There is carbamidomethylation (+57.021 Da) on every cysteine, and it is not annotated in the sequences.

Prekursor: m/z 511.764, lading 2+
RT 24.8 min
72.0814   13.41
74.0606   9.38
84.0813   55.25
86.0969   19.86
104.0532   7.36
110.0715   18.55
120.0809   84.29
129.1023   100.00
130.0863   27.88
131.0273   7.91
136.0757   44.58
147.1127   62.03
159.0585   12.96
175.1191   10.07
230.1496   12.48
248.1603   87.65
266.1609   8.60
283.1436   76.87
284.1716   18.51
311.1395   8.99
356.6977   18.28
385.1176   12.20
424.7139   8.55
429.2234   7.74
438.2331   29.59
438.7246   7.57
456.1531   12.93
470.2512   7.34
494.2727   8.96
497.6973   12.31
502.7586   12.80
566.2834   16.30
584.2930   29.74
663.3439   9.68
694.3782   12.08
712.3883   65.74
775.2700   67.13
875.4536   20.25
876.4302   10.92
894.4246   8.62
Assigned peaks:
147.1127 → y1+
284.1716 → y2+
470.2512 → y3+
584.2930 → y4+
712.3883 → y5+
356.6977 → y5++
875.4536 → y6+
438.2331 → y6++
311.1395 → b2+
129.1023 → y1-H2O+
130.0863 → y1-NH3+
266.1609 → y2-H2O+
566.2834 → y4-H2O+
283.1436 → a2+
502.7586 → p-H2O++
429.2234 → internal KNW
84.0813 → immonium K-NH3
110.0715 → immonium H
120.0809 → immonium F
136.0757 → immonium Y
Potential peptides:
#1 FYKNWHK - 0.99
Modified residues: none | Chemical formula: C51H67N13O10 | Calculated monoisotopic mass: 1021.5134 Da | Share of listed intensity explained: 67% | Bonds covered: 6 of 6 | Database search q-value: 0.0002 | Protein match: Large ribosomal subunit protein uL3 (RPL3, P39023) | Residues: 118-124 | Species: Homo sapiens | Neutral mass: 1021.513 Da | Stretches of unproven order: none

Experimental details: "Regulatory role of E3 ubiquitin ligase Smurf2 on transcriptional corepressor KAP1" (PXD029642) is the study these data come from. The sample under study is from Homo sapiens. Enzymatic digestion was performed using trypsin. Recorded with HCD fragmentation (instrument: Q Exactive).